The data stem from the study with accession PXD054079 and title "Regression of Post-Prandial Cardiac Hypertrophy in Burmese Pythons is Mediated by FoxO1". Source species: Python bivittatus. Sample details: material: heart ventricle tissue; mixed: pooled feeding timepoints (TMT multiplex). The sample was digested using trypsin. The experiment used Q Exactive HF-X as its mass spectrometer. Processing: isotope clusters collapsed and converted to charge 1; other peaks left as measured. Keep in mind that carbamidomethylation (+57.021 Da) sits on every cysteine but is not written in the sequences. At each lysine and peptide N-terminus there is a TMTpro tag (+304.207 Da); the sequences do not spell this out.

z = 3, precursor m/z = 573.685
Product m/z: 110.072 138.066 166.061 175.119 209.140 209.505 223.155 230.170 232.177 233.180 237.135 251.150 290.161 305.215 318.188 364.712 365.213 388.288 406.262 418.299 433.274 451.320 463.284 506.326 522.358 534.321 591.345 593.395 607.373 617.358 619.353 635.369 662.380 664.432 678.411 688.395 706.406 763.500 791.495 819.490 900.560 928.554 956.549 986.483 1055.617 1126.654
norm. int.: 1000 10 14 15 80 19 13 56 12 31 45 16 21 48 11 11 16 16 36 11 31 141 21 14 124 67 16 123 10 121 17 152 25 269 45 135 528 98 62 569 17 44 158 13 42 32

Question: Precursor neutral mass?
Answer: By the relation M = (m/z − 1.00728) × 3, M is 1718.033 Da.

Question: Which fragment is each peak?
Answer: y1 = 451.320 | y2 = 522.358 | y3 = 593.395 | y4 = 664.432 | y5 = 763.500 | y6 = 900.560 | b1 = 406.262 | b2 = 463.284 | b3 = 534.321 | b4 = 635.369 | b5 = 706.406 | b6 = 819.490 | b7 = 956.549 | b8 = 1055.617 | b9 = 1126.654 | b4-H2O = 617.358 | b5-H2O = 688.395 | a3 = 506.326 | a4 = 607.373 | a5 = 678.411 | a6 = 791.495 | a7 = 928.554 | internal HV-CO = 209.140 | internal LH-CO = 223.155 | internal HV = 237.135 | internal LH = 251.150 | imm. H = 110.072 | tag ion = 305.215

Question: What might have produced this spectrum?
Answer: TGATALHVAAAK
ID confidence: 0.99
Lower-ranked matches: none in contention